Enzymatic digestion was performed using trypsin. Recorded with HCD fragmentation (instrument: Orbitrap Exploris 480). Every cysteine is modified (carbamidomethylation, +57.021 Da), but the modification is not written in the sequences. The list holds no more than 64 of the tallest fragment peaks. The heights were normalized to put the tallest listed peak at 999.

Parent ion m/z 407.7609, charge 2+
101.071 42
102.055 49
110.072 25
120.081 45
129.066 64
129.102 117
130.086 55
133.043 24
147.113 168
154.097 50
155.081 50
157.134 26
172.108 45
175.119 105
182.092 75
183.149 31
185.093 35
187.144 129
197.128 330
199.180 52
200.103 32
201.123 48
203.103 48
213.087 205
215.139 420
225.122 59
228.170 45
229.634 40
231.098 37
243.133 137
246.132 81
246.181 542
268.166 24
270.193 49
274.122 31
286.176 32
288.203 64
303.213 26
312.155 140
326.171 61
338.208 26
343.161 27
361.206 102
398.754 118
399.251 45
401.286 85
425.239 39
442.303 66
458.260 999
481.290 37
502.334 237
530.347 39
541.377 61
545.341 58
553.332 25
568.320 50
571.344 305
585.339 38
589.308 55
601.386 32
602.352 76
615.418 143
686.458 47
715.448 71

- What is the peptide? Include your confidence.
  QAITLLR
Conf.: near certain

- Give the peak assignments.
  101.071 = a1; 172.108 = a2; 175.119 = y1; 182.092 = b2-H2O; 200.103 = b2; 270.193 = y2-H2O; 288.203 = y2; 398.754 = prec-H2O++; 399.251 = prec-NH3++; 401.286 = y3; 502.334 = y4; 615.418 = y5; 686.458 = y6

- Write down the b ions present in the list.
  b2.

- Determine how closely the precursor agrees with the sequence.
  The deviation from the calculated m/z of 407.7609 is 0.0 ppm.

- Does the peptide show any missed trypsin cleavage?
  No site was missed.